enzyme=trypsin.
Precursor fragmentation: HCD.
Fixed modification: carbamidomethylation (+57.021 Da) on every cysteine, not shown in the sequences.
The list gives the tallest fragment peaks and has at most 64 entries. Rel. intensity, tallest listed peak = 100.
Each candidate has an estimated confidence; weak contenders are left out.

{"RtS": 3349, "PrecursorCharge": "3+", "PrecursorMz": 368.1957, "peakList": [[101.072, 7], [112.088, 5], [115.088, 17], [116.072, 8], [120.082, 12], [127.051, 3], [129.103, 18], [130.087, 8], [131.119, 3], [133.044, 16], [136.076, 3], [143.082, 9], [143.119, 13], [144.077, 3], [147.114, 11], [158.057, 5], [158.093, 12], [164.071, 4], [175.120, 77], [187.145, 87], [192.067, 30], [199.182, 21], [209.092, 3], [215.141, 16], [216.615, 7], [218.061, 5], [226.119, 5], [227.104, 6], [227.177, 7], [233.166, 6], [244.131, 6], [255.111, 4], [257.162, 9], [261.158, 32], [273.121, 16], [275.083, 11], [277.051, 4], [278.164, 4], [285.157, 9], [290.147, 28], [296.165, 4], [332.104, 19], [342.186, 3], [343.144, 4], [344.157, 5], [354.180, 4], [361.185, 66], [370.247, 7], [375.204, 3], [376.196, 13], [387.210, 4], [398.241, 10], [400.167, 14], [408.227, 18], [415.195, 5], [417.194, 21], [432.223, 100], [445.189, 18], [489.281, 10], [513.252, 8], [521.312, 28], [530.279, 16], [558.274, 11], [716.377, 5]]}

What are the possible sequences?
LLCGGGIAADR
Conf.: 0.99

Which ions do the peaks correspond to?
175.120,y(1)
290.147,y(2)
361.185,y(3)
432.223,y(4)
216.615,y(4)++
716.377,y(8)
227.177,b(2)
387.210,b(3)
558.274,b(6)
158.093,y(1)-NH3
273.121,y(2)-NH3
344.157,y(3)-NH3
415.195,y(4)-NH3
199.182,a(2)
530.279,a(6)
275.083,int. CGG
285.157,int. GGGI
332.104,int. CGGG
112.088,imm R-NH3
133.044,imm C(cam)

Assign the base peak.
Assignment for m/z 432.223: y(4), i.e. the last 4 residues (AADR), charge 1+.

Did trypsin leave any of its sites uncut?
None present.

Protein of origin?
Aldehyde dehydrogenase, mitochondrial (ALDH2, P05091), residues 384 to 394.

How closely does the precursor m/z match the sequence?
The deviation from the calculated m/z of 368.1940 is +4.7 ppm.